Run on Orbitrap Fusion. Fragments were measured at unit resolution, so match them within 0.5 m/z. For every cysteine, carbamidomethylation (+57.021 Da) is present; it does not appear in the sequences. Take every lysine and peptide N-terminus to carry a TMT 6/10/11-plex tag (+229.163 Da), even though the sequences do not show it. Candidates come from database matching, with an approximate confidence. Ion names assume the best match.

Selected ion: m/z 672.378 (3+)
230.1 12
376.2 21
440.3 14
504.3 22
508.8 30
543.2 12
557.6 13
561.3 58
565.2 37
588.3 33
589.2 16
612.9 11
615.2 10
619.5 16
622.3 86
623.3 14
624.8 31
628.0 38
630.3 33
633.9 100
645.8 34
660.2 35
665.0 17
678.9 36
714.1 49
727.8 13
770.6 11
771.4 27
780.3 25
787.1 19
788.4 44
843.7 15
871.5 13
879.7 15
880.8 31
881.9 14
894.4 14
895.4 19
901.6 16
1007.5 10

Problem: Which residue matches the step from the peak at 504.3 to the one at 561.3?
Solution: gap=57.0; residue=glycine (G); residue mass=57.0

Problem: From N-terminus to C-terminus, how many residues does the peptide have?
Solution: A total of 13 residues.

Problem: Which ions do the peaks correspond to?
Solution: y_1 +K = 376.2; y_2 +Q = 504.3; y_3 +G = 561.3; y_5 +NL = 788.4; y_6 +L = 901.6; b_10^2 = 727.8; y_3-H2O = 543.2; y_12-H3PO4^2 = 787.1; b_5-H3PO4 = 780.3; b_7-H3PO4^2 = 508.8; b_8-H3PO4^2 = 565.2; b_9-H3PO4^2 = 622.3; b_10-H3PO4^2 = 678.9; b_7^2 or y_12^3 = 557.6; y_5-NH3 or b_12-H3PO4^2 = 771.4

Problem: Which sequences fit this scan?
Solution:
- DRPLS(+79.97)VHLNLGQK 99%

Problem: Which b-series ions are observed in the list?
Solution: b10.